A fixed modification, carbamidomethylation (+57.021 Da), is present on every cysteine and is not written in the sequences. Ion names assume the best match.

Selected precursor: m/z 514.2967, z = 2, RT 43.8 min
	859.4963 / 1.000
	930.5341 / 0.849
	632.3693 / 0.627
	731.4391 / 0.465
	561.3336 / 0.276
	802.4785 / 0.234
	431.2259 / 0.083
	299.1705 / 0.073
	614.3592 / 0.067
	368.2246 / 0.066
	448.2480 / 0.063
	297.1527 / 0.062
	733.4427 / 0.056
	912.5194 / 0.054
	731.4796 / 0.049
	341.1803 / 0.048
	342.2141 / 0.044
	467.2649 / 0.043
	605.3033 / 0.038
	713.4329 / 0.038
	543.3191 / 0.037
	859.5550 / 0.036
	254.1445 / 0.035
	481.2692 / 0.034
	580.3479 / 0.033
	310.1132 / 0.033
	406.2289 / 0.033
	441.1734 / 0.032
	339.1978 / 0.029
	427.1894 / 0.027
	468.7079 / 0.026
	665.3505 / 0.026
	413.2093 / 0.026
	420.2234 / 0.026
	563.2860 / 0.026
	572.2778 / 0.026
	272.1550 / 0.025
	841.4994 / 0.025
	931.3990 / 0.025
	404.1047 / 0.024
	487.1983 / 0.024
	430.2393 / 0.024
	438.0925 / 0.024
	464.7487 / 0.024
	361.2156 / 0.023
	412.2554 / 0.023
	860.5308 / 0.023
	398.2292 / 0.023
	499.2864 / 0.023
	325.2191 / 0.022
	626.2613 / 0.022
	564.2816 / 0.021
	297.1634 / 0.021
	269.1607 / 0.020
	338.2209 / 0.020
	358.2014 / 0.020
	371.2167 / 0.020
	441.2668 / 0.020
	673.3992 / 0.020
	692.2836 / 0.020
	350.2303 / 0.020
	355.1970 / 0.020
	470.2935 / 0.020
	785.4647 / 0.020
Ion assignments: 632.3693: y6; 731.4391: y7; 561.3336: y5; 802.4785: y8; 614.3592: y6-18; 297.1527: b4; 467.2649: b6; 713.4329: y7-18; 543.3191: y5-18; 361.2156: y3; 269.1607: a4; 441.2668: y9-18^2+; 785.4647: y8-17
Leading candidate: GAPAVAVTSVR [high, 99%]
PTMs: none | Monoisotopic mass: 1026.5822 Da | Matched intensity: 36% | Cleavages seen: 5 of 10 | Observed mass: 1026.579 Da | Stretches of unproven order: G1-P3, V7-T8, S9-R11

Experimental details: Proteins were subjected to digestion with trypsin. Instrument = timsTOF Pro.